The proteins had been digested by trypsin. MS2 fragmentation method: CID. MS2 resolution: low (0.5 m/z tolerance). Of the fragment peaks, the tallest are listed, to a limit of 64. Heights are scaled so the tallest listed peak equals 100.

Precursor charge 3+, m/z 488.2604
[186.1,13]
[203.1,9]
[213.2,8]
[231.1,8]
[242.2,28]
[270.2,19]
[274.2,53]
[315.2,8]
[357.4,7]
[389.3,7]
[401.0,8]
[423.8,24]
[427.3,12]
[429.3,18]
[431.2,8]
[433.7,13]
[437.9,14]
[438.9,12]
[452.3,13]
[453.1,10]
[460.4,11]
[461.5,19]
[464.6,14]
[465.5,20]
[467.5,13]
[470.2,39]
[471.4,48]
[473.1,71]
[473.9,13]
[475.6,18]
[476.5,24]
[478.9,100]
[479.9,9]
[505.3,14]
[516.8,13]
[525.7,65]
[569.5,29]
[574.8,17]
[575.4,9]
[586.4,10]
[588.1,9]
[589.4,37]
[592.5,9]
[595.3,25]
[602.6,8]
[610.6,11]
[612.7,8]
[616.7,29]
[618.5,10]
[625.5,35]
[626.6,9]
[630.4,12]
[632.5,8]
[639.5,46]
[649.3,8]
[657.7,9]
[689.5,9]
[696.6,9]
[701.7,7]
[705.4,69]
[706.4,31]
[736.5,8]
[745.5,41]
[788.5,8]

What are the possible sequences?
ANEVQK[+57.0215]FVTDVR
Match confidence: 0.85

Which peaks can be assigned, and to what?
b2 186.1 | y2 274.2 | b3 315.2 | y3 389.3 | b7^2+ 437.9 | y7^2+ 461.5 | y8^2+ 525.7 | y9^2+ 574.8 | y5 589.4 | b10^2+ 595.3 | y10^2+ 639.5 | y11^2+ 696.6 | y6 736.5

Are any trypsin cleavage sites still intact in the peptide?
None present.

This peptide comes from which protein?
Thioredoxin (NCTC8317_01881, A0AB74Q5Q8), residues 128 to 139 (shared; other genes: 6).